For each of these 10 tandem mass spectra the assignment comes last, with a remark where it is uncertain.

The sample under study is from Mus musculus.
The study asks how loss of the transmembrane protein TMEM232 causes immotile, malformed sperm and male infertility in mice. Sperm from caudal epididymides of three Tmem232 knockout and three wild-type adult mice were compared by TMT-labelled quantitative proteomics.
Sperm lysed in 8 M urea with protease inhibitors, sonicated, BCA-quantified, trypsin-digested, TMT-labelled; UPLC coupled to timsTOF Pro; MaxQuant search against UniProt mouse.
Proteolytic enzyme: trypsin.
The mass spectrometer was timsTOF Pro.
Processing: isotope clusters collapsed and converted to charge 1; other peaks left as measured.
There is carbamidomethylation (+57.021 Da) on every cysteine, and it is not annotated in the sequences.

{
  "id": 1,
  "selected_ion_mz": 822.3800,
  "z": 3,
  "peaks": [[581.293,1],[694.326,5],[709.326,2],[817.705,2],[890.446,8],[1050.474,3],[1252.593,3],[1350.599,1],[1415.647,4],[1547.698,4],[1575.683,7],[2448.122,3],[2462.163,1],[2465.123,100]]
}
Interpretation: PLRYYYVCHYCPVGNYQGR (prob. 0.90)
PTMs: only the fixed ones
Calculated monoisotopic mass: 2464.1205 Da
Bonds covered: 5 of 18
Precursor neutral mass: 2464.118 Da
Assignments: 694.326 = y6; 890.446 = y8; 1050.474 = y9; 1252.593 = b9; 1350.599 = y11; 1415.647 = b10; 1547.698 = a11; 1575.683 = b11; 2465.123 = prec

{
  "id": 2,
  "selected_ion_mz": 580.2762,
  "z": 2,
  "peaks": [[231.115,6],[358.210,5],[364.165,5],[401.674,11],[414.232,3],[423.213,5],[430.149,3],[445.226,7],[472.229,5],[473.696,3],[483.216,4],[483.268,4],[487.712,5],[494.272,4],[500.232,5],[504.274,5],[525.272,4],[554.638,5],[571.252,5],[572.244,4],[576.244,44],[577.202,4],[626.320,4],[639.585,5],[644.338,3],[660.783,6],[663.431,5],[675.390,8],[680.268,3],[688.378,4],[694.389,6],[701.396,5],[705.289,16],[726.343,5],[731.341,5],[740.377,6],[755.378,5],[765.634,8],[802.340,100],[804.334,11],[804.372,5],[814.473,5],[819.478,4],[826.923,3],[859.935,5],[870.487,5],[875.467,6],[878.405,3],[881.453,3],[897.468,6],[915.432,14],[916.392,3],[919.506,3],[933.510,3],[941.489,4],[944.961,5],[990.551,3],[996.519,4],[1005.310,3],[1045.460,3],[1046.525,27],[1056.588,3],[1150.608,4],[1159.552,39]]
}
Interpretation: FPIPEPDGCK (prob. 0.99)
PTMs: only the fixed ones
Calculated monoisotopic mass: 1158.5379 Da
Bonds covered: 5 of 9
Precursor neutral mass: 1158.538 Da
Assignments: 358.210 = b3; 364.165 = y3; 401.674 = y7++; 576.244 = y5; 705.289 = y6; 802.340 = y7; 915.432 = y8; 1159.552 = prec

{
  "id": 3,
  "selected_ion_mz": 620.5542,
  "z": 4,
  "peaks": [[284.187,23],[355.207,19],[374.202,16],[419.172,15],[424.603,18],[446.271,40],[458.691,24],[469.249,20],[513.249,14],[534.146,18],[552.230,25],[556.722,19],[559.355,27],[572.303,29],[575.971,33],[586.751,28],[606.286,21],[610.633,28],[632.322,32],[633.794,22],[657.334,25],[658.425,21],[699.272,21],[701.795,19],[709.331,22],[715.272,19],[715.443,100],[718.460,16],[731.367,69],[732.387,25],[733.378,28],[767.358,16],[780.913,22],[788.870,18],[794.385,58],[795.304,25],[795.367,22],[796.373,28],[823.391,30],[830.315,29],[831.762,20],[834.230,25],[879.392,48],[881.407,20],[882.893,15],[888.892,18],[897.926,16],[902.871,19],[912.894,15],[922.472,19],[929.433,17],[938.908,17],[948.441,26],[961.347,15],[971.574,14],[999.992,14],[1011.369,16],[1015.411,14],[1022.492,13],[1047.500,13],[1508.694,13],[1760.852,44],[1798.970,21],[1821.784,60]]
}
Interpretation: TRPEFYLN(+0.98)SHM(+15.99)DQQGVISAIR (prob. 0.80)
Precursor neutral mass: 2478.188 Da
Assignments: 355.207 = b3; 446.271 = y4; 559.355 = y5; 658.425 = y6; 715.443 = y7; 794.385 = b6; 882.893 = b14++; 902.871 = b15-NH3++; 971.574 = y9; 1022.492 = b8; 1821.784 = b15

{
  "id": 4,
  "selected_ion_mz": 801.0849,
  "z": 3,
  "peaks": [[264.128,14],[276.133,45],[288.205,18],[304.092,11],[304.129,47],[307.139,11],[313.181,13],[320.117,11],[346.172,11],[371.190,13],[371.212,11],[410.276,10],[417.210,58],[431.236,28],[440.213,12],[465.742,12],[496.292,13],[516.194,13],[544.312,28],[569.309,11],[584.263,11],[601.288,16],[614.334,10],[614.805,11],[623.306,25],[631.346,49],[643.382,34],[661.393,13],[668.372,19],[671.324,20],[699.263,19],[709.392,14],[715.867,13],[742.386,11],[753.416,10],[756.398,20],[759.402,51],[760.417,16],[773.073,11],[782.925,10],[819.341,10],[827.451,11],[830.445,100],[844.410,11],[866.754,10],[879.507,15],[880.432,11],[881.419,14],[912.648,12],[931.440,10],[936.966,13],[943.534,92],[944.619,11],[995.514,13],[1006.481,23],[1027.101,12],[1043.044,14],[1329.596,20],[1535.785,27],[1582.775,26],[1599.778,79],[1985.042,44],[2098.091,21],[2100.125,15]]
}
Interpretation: (+26.02)-NYLLLACHFSNVLAQSIQAGR (prob. 0.90)
PTMs: an acetaldehyde adduct on the N-terminus
Calculated monoisotopic mass: 2400.2372 Da
Bonds covered: 11 of 20
Precursor neutral mass: 2400.233 Da
Assignments: 276.133 = a2; 304.129 = b2; 417.210 = b3; 431.236 = y4; 544.312 = y5; 614.334 = y6-NH3; 614.805 = b10-NH3++; 623.306 = b10++; 631.346 = y6; 643.382 = b5; 671.324 = b11-H2O++; 742.386 = y7-NH3; 759.402 = y7; 830.445 = y8; 844.410 = y15++; 943.534 = y9; 1985.042 = y18; 2098.091 = y19

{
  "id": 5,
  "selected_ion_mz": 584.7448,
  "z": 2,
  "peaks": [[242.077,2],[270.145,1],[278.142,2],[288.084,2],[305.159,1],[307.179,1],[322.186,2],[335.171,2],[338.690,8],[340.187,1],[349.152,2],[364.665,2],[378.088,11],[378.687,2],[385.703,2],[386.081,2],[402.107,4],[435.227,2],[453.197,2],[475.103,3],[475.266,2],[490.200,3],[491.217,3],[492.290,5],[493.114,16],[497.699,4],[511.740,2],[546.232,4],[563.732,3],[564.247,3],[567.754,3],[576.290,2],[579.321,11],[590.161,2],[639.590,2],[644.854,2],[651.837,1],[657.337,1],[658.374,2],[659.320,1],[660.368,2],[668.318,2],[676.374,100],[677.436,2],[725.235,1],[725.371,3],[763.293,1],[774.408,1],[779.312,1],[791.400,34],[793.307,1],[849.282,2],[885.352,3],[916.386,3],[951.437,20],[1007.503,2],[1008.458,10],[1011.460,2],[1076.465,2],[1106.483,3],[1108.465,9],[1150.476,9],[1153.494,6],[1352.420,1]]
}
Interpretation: CGCDPSGLFR (prob. 0.99)
PTMs: only the fixed ones
Calculated monoisotopic mass: 1167.4801 Da
Bonds covered: 7 of 9
Precursor neutral mass: 1167.475 Da
Assignments: 305.159 = y2-NH3; 322.186 = y2; 338.690 = y6++; 378.088 = b3; 475.103 = b4-H2O; 475.266 = y4-NH3; 492.290 = y4; 493.114 = b4; 579.321 = y5; 590.161 = b5; 676.374 = y6; 791.400 = y7; 951.437 = y8; 1008.458 = y9

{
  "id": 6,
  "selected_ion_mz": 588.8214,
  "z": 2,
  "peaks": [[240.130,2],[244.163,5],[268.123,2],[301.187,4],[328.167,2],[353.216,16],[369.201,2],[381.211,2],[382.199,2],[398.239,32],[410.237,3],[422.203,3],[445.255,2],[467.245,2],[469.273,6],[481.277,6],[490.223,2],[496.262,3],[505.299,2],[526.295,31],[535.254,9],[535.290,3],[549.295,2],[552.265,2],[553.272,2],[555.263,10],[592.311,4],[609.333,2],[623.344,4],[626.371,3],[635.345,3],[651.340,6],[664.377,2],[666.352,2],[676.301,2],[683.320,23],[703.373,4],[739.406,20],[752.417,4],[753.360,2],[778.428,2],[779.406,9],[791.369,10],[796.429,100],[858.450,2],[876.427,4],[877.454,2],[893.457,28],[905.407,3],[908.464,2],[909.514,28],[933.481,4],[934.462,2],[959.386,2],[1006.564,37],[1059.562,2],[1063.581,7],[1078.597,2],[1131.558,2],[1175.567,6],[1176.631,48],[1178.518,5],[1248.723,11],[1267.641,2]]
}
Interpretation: TGPIGPQGAPGKP (prob. 0.65)
Precursor neutral mass: 1175.628 Da
Assignments: 244.163 = y2; 301.187 = y3; 381.211 = y4-NH3; 398.239 = y4; 469.273 = y5; 526.295 = y6; 623.344 = a7; 651.340 = b7; 779.406 = b9; 858.450 = b10-H2O; 933.481 = b11; 1176.631 = prec

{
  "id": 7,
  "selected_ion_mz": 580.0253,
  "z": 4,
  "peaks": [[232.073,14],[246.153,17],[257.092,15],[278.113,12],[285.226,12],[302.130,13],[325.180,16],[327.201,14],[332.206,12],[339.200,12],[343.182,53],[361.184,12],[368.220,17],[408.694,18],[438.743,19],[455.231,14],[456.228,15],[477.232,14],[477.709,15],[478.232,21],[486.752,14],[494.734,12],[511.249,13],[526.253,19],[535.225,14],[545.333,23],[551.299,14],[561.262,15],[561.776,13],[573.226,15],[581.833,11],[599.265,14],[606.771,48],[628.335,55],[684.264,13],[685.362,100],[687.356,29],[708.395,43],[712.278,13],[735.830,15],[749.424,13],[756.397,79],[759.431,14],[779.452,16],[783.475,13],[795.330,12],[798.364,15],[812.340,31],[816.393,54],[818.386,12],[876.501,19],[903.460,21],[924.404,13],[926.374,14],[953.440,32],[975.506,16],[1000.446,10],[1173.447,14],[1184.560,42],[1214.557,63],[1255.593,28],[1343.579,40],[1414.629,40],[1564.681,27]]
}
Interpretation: KICALDDHVCMAFAGLT(-18.01)ADAR (prob. 0.80); else KICALDDHVCMAFAGLTAD(-18.01)AR (prob. 0.05)
Precursor neutral mass: 2316.072 Da
Assignments (best match): 232.073 = int(CA); 246.153 = y2; 343.182 = y7++; 361.184 = y3; 408.694 = b7++; 455.231 = b4-H2O; 456.228 = b4-NH3; 477.232 = b8++; 606.771 = b10++; 628.335 = y6; 685.362 = y7; 756.397 = y8; 798.364 = b7-H2O; 816.393 = b7; 903.460 = y9; 953.440 = b8; 1343.579 = b11; 1414.629 = b12

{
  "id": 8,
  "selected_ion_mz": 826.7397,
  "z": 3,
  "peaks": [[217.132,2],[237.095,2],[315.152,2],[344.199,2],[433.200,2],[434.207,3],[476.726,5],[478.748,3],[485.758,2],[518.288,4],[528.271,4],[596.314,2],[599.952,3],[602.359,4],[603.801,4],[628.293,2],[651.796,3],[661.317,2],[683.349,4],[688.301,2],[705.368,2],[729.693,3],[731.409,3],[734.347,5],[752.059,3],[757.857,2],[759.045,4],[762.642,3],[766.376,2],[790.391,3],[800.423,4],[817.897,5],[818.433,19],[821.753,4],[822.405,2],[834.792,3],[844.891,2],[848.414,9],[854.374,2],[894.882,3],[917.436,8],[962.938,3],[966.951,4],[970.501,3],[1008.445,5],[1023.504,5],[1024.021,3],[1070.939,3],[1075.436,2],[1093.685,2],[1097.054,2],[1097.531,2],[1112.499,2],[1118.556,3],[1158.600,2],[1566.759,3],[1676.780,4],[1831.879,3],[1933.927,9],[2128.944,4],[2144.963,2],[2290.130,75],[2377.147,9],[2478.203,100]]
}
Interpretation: TSPFLTHQVFN(+0.98)SYHSETNLVR (prob. 0.90)
PTMs: deamidation on N11
Calculated monoisotopic mass: 2477.1975 Da
Bonds covered: 13 of 20
Precursor neutral mass: 2477.197 Da
Assignments: 433.200 = b4; 602.359 = y5; 651.796 = y11-H2O++; 731.409 = y6; 734.347 = y12++; 766.376 = b7-H2O; 800.423 = y7-H2O; 818.433 = y7; 966.951 = y16++; 1023.504 = y17++; 1097.054 = y18++; 1118.556 = y9; 1158.600 = b10; 1566.759 = y13; 1676.780 = y14-H2O; 1831.879 = y15; 2290.130 = y19; 2377.147 = y20; 2478.203 = prec

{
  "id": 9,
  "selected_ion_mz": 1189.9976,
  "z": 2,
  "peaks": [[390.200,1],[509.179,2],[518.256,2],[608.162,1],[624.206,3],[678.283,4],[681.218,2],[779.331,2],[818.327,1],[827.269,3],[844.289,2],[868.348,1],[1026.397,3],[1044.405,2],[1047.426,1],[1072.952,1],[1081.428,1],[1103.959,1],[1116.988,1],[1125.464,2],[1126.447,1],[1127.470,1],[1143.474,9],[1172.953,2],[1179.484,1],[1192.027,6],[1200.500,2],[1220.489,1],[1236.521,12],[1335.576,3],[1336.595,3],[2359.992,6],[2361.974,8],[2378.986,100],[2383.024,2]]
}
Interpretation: FSCNN(+0.98)GYSLVGPESSTCQADGK (prob. 0.98)
PTMs: deamidation on N5
Calculated monoisotopic mass: 2377.9791 Da
Bonds covered: 12 of 21
Precursor neutral mass: 2377.981 Da
Assignments: 390.200 = y4; 509.179 = b4; 518.256 = y5; 624.206 = b5; 678.283 = y6; 681.218 = b6; 779.331 = y7; 827.269 = b7-NH3; 844.289 = b7; 1026.397 = b9-H2O; 1044.405 = b9; 1072.952 = y20++; 1125.464 = b10-H2O; 1126.447 = b10-NH3; 1143.474 = b10; 1179.484 = y11; 1200.500 = b11; 1236.521 = y12; 1335.576 = y13; 2378.986 = prec

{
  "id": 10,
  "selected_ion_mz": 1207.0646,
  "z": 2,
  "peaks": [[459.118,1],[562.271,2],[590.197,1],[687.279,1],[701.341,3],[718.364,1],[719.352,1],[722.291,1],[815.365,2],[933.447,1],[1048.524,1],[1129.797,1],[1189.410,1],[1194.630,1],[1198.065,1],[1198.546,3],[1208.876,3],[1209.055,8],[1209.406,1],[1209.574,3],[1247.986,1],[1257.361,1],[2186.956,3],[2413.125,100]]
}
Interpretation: ILQACGGN(+0.98)SLGSYSASQGVNCIR (prob. 0.45); else ILQ(+0.98)ACGGNSLGSYSASQGVNCIR (prob. 0.10)
Precursor neutral mass: 2412.115 Da
Assignments (best match): 562.271 = y4; 701.341 = y6-NH3; 718.364 = y6; 815.365 = b8; 933.447 = y8; 1198.065 = prec-H2O++; 1198.546 = prec-NH3++; 2186.956 = y21